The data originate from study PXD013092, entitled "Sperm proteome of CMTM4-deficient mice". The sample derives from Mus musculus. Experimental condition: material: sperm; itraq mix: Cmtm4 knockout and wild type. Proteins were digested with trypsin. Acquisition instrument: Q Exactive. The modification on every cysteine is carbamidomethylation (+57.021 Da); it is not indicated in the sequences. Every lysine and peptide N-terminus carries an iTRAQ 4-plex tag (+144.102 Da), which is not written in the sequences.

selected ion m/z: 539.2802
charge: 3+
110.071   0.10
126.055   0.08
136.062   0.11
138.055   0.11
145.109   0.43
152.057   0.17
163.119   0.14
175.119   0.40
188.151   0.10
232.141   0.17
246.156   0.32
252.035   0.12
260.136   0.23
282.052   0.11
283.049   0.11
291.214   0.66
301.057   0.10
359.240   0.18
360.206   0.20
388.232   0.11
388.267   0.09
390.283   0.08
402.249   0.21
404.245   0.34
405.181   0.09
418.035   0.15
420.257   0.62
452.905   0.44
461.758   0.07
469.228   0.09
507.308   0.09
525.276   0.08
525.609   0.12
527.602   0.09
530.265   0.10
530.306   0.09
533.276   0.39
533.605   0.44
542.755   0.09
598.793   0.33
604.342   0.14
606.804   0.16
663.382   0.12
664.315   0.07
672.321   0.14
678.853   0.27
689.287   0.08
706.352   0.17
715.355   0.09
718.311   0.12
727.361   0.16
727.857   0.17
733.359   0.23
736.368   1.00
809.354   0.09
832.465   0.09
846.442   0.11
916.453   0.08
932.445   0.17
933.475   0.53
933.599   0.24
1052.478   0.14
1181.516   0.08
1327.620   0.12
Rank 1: DYDRDKDEK (99%)
Elemental formula: C60[13C]9H110N17[15N]3O24; Calculated mass: 1614.8215 Da; Precursor mass error: -1.7 ppm; Organism: Mus musculus
Labelled peaks: 145.11: cleaved tag; 232.14: a1; 260.14: b1; 291.21: y1; 360.21: y6³⁺; 402.25: y2-H2O; 404.25: y4²⁺; 405.18: b5²⁺; 420.26: y2; 452.91: y8³⁺; 461.76: y5²⁺; 533.28: parent-H2O³⁺; 533.61: parent-NH3³⁺; 598.79: b7²⁺; 678.85: y8²⁺; 809.35: b5